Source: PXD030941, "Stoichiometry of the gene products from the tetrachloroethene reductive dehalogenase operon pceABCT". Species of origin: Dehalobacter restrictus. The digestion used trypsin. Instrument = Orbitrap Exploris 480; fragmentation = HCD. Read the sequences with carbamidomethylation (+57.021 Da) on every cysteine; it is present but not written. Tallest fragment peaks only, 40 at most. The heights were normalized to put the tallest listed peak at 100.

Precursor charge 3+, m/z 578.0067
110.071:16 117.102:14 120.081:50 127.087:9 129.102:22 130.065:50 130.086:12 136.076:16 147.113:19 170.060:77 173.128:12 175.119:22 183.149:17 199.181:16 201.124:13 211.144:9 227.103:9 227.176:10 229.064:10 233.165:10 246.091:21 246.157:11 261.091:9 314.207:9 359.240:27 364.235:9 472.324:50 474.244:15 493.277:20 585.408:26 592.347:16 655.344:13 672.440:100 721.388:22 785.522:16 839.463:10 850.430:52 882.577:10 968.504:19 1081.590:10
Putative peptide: LLHEVEEPLSLILAR 0.99
Mods: none
Monoisotopic mass: 1730.9931 Da
Precursor mass error: +3.0 ppm
Share of listed intensity explained: 58%
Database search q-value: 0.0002
Organism: Dehalobacter restrictus
Matched peaks: {"175.12": "y1", "246.16": "y2", "359.24": "y3", "472.32": "y4", "585.41": "y5", "672.44": "y6", "785.52": "y7", "882.58": "y8", "227.18": "b2", "364.24": "b3", "493.28": "b4", "592.35": "b5", "721.39": "b6", "850.43": "b7", "474.24": "b8^2", "199.18": "a2", "173.13": "internal LS-28", "183.15": "internal PL-28", "201.12": "internal LS", "211.14": "internal PL", "227.10": "internal EP", "314.21": "internal LSL", "110.07": "imm. H"}
Another precursor seems to contribute: MNMEFIEAIHELEK, charge 3, m/z 578.61; its peaks: y1 147.11, b2 246.09, y5 655.34, y7 839.46, y8 968.50, y9 1081.59